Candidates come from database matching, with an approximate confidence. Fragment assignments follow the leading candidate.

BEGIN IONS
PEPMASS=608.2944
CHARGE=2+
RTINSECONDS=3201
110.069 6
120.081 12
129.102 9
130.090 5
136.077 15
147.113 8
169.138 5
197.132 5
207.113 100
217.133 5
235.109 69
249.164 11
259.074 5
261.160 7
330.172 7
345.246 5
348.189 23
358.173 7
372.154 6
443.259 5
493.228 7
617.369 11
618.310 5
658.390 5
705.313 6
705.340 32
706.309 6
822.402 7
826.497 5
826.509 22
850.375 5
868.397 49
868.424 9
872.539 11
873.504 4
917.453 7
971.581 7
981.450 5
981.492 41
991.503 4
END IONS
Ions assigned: 120.081 is F immonium | 129.102 is y1-18 | 136.077 is Y immonium | 147.113 is y1 | 207.113 is a2 | 235.109 is b2 | 261.160 is y2 | 348.189 is b3 | 358.173 is y3-18 | 493.228 is internal-LYSE | 618.310 is y5 | 705.340 is y6 | 822.402 is b7-18 | 868.397 is y7 | 981.492 is y8
Possible sequences:
* SFLYSELS[+27.9949]NK	medium
* SFLYS[+27.9949]ELSNK	very low
The fragments leave the site open.

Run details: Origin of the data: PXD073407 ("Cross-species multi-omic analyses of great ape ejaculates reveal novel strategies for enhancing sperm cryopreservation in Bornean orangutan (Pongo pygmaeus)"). Species listed for the study: Pan troglodytes and Pongo pygmaeus. Recorded for this sample: material: sperm cells. enzyme=trypsin. Note that the instrument was Orbitrap Fusion.